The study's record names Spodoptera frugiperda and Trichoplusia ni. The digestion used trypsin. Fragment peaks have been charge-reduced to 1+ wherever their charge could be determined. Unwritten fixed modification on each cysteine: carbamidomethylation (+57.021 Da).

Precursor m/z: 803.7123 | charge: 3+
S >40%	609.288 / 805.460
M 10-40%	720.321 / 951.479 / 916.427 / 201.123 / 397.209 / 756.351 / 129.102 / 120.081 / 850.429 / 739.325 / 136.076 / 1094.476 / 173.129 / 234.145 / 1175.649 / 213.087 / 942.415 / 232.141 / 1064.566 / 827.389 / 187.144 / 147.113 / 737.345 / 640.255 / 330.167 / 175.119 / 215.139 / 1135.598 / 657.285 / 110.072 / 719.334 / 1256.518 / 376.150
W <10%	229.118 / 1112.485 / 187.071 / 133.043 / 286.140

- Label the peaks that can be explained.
  y1 (147.113); y2 (234.145); y3 (397.209); y5 (609.288); y6 (737.345); y7 (850.429); y8 (951.479); y9 (1064.566); y10 (1135.598); b3 (286.140); b7 (657.285); b8 (756.351); b9 (827.389); b10 (942.415); y1-18 (129.102); y6-18 (719.334); y6-17 (720.321); b7-17 (640.255); b8-17 (739.325); b13-18 (1256.518); int. EG (187.071); int. LT-28 (187.144); int. PD (213.087); int. LT (215.139); int. PDY (376.150); imm(C(cam)) (133.043); imm(Y) (136.076)

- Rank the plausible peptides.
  {"LGDNEGAVADCTAALTLQPDYSK": "confident, 99%"}

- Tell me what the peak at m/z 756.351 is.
  The peak at m/z 756.351 belongs to b8, i.e. the first 8 residues (LGDNEGAV), charge 1+.

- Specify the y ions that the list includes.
  y1, y2, y3, y5, y6, y7, y8, y9 and y10.

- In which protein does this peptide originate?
  SFRICE_036626 (LOC118277932, A0A2H1WII2, Spodoptera frugiperda), residues 125 to 147.

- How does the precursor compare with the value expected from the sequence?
  A theoretical m/z of 803.7128 puts the error at -0.6 ppm.